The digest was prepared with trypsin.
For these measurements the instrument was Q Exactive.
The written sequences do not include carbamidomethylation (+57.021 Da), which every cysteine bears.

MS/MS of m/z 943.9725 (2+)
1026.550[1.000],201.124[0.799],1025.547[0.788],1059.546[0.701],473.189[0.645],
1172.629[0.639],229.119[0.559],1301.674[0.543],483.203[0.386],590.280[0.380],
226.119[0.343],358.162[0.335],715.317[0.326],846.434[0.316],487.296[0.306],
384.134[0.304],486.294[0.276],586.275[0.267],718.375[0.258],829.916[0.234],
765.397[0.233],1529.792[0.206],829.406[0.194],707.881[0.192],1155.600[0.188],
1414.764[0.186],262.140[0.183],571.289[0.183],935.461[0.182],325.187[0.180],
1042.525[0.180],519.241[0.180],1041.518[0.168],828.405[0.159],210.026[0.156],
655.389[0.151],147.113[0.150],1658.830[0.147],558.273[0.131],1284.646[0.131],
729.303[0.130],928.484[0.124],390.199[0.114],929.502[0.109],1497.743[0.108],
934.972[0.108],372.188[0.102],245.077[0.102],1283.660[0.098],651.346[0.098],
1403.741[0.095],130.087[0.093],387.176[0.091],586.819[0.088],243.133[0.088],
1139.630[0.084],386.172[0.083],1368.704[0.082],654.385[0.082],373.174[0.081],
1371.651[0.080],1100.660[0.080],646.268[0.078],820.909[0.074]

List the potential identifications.
DIEDLELNVQKAEQDK (0.99)

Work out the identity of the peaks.
147.113 → y1
262.140 → y2
390.199 → y3
519.241 → y4
590.280 → y5
718.375 → y6
846.434 → y7
1059.546 → y9
1172.629 → y10
586.819 → y10^2
1301.674 → y11
651.346 → y11^2
1414.764 → y12
707.881 → y12^2
1529.792 → y13
765.397 → y13^2
1658.830 → y14
829.916 → y14^2
229.119 → b2
358.162 → b3
473.189 → b4
586.275 → b5
715.317 → b6
828.405 → b7
1041.518 → b9
1368.704 → b12
1497.743 → b13
130.087 → y1-NH3
372.188 → y3-H2O
373.174 → y3-NH3
829.406 → y7-NH3
928.484 → y8-NH3
1042.525 → y9-NH3
1155.600 → y10-NH3
1283.660 → y11-H2O
1284.646 → y11-NH3
820.909 → y14-H2O^2
201.124 → a2
934.972 → p-H2O^2
935.461 → p-NH3^2
243.133 → internal IE
245.077 → internal ED

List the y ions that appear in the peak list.
y1, y2, y3, y4, y5, y6, y7, y9, y10, y11, y12, y13 and y14.

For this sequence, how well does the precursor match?
Theoretical m/z 943.9707; mass error +1.9 ppm.

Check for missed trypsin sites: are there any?
1 left uncut: after K11.